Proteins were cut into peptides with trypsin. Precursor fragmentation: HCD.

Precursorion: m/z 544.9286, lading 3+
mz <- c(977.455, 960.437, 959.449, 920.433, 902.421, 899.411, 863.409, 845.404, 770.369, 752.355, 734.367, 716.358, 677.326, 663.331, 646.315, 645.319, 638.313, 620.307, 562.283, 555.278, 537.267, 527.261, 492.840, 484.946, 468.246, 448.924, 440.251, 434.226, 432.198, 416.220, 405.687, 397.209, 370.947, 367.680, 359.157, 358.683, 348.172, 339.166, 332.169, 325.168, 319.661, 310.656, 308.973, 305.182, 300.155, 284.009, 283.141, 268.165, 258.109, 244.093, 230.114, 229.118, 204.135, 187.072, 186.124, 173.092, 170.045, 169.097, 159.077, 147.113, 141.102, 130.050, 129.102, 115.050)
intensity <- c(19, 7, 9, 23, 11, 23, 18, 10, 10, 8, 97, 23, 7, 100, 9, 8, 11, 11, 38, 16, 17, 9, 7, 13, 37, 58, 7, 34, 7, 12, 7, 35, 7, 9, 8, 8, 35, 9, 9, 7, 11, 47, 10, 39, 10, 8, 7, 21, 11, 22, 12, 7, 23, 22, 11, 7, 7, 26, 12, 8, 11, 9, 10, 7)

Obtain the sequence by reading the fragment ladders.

For the precursor at m/z 544.9286 in charge state 3+, the neutral mass is 1631.764 Da.

y series (read from the C-terminus; start 19.018, water plus a proton):
y1 147.113: +128.095 = K
y2 204.135: +57.022 = G
y3 305.182: +101.047 = T
y4 434.226: +129.044 = E
y5 562.283: +128.057 = Q
y6 663.331: +101.048 = T
y7 734.367: +71.036 = A
y8 863.409: +129.042 = E
y9 920.433: +57.024 = G
y10 977.455: +57.022 = G
From the last y ion to the whole peptide (MH+): 655.32 = residues left unassigned

Here is the b series, read from the N-terminus and starting from a proton (1.007):
b2 169.097: +168.090 = a gap that may be A + P (this step gives no order)
b3 268.165: +99.068 = V
b4 397.209: +129.044 = E
b5 468.246: +71.037 = A
b6 555.278: +87.032 = S
b ion 770.369: +215.091 = a gap that may be N + T, or Q + S (this step gives no order)
b ion 899.411: +129.042 = E

Given the precursor mass, the b ion at 555.278 and the y ion at 977.455 break bonds that are 101.05 apart: T

So far the sequence reads [gap 168.090]VEASTGGEATQETGK, with masses in place of the unread parts.

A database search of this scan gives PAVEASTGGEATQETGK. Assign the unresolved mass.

- PA: calculated 168.090, observed 168.090
Whole peptide: calculated 1631.764 Da, measured 1631.764.

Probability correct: 0.99
Annotated peaks:
ion	m/z
y1	147.113
y2	204.135
y3	305.182
y4	434.226
y5	562.283
y6	663.331
y6^2+	332.169
y7	734.367
y8	863.409
y9	920.433
y10	977.455
b2	169.097
b3	268.165
b4	397.209
b5	468.246
b6	555.278
b9	770.369
b10	899.411
y1-H2O	129.102
y2-H2O	186.124
y6-H2O	645.319
y7-H2O	716.358
y7-H2O^2+	358.683
y8-H2O	845.404
y9-H2O	902.421
y10-H2O	959.449
y10-NH3	960.437
b6-H2O	537.267
b7-H2O	638.313
b9-H2O	752.355
a2	141.102
a5	440.251
internal GG	115.050
internal AS	159.077
internal AT	173.092
internal GE	187.072
internal VE	229.118
internal TQ	230.114
internal GGE	244.093
internal QE	258.109
internal AVE	300.155
internal TQE	359.157